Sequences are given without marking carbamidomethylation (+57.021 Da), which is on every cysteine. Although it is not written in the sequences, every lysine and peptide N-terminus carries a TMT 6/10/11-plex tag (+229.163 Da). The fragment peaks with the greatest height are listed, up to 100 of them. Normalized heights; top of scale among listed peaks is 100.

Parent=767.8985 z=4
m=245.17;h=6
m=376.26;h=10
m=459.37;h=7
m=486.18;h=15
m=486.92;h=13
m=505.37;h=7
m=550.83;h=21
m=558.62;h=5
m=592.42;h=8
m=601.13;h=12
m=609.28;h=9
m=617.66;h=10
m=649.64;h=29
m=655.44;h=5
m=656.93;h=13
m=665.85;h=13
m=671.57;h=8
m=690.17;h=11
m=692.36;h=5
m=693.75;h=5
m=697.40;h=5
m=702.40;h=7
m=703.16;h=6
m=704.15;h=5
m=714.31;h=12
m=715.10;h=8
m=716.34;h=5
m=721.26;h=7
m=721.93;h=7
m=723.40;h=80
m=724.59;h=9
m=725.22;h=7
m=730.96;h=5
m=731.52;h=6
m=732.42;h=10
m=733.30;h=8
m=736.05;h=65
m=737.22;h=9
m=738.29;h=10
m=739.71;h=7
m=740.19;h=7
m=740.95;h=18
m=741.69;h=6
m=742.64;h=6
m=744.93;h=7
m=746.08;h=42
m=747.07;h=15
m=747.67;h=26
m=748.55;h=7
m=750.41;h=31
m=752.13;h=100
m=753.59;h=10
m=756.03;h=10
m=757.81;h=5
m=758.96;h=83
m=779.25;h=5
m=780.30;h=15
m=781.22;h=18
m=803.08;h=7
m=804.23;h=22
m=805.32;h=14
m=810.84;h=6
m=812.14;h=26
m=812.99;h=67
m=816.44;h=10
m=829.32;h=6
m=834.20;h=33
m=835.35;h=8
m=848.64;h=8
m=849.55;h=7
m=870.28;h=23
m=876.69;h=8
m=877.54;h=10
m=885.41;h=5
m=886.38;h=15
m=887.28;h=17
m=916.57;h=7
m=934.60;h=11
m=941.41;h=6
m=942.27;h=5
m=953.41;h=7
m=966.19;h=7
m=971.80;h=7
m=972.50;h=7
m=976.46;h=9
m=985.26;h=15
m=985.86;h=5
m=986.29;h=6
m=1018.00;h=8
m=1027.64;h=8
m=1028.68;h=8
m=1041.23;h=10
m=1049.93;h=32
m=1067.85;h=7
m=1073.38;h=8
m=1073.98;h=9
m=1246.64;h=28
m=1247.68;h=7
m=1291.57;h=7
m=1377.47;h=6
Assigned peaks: no assignments
Proposed peptides: not identified

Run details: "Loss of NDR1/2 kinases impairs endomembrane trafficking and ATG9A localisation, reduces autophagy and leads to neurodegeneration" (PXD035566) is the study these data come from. Derived from Mus musculus. Experimental condition: strain: C57BL/6J background; material: hippocampus; time: postnatal day 20; extract: total proteome (phospho-enrichment flow-through), high-pH reversed-phase fraction; tmt mix: 5 control and 5 Ndr1/2 double knockout hippocampi; fraction: high-pH fraction 4. Digestion enzyme: trypsin. Instrument: Orbitrap Eclipse; fragmentation: CID. Fragment m/z values are accurate only to about 0.5.